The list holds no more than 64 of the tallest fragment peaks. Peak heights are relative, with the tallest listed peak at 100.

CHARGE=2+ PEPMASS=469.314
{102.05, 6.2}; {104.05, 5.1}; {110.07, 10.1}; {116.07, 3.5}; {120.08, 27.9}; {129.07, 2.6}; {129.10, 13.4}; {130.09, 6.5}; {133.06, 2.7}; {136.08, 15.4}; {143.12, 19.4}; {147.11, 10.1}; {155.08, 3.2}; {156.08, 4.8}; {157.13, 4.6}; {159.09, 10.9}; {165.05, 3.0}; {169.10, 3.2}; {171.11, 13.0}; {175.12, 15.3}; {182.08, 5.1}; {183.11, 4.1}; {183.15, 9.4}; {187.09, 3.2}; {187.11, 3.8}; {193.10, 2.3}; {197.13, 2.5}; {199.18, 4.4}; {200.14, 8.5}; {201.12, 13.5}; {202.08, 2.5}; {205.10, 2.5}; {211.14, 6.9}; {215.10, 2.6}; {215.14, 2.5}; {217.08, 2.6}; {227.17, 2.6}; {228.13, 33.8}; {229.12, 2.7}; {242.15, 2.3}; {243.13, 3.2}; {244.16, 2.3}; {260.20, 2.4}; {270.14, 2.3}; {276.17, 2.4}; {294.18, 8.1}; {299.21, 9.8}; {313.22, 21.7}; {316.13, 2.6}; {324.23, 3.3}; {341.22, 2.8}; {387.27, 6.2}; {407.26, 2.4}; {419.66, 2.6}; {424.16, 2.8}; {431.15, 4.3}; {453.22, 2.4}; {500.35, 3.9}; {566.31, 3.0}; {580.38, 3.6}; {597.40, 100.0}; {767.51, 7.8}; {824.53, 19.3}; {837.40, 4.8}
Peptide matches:
#1 LGGIPIIVR [99%]
Intensity explained: 56% | Cleavages seen: 7 of 8 | Protein match: Lipoxygenase homology domain-containing protein 1-like (LOC116308302, A0A6P8J4E4) | Neutral mass: 936.613 Da | Residues the ladder does not order: I7-V8
Fragment assignments:
* 143.12 = a2
* 171.11 = b2
* 175.12 = y1
* 183.15 = int(IP-CO)
* 199.18 = int(II-CO)
* 200.14 = a3
* 211.14 = int(IP)
* 227.17 = int(II)
* 228.13 = b3
* 299.21 = y5^2
* 313.22 = a4
* 324.23 = int(IPI)
* 341.22 = b4
* 387.27 = y3
* 500.35 = y4
* 580.38 = y5-NH3
* 597.40 = y5
* 767.51 = y7
* 824.53 = y8

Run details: Material from Actinia fragacea was analysed. Experimental condition: extract: SDT buffer protein extract, trypsin digest. The protease used was trypsin. Instrument of acquisition: Q Exactive HF.